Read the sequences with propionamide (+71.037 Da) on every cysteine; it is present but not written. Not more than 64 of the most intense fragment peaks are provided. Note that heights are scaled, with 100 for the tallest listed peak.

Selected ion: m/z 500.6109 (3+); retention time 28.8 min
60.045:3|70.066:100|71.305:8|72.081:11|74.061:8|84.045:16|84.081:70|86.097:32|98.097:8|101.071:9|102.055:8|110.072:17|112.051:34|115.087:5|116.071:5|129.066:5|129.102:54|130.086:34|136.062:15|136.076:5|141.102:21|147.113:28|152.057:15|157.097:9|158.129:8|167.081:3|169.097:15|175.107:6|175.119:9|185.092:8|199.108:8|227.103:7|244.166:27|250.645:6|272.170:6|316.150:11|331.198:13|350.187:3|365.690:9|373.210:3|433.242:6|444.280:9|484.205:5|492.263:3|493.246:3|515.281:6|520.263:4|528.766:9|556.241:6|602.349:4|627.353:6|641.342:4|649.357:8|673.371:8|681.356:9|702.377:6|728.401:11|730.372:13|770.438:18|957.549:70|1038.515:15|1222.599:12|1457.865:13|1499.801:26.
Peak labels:
  147.113 y1
  74.061 y1++
  444.280 y4
  602.349 y6
  770.438 y8
  649.357 y12++
  433.242 y12+++
  730.372 b6
  365.690 b6++
  528.766 b10++
  129.102 y1-H2O
  130.086 y1-NH3
  185.092 b2-H2O
  1038.515 b10-H2O
  1222.599 b12-H2O
  175.107 a2
  702.377 a6
  1499.801 precursor
  492.263 int(THRP)
  60.045 imm S
  70.066 imm P
  84.081 imm K-NH3
  86.097 imm L/I
  110.072 imm H
Best match: TTHRPHPAASPSLK, probable, 90%
Modified residues: none | Elemental formula: C65H106N22O19 | Precursor mass error: +6.9 ppm | Cleavages seen: 5 of 13 | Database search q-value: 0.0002 | Neutral mass: 1498.811 Da

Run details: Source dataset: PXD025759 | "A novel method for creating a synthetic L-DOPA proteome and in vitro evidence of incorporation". Sample organism: Homo sapiens. Proof-of-concept study creating L-DOPA-containing peptides by enzymatic tyrosinase conversion of a whole-proteome digest, to support detection of L-DOPA misincorporation into proteins. A pooled digest of untreated SH-SY5Y neuroblastoma cells was analysed unconverted and after tyrosinase conversion at three enzyme-to-peptide ratios. Sample conditions: strain: SH-SY5Y; material: cell lysate tryptic digest (pooled, untreated cells); treatment: none (unconverted control digest); dose: none. Digest: trypsin. The instrument was Q Exactive.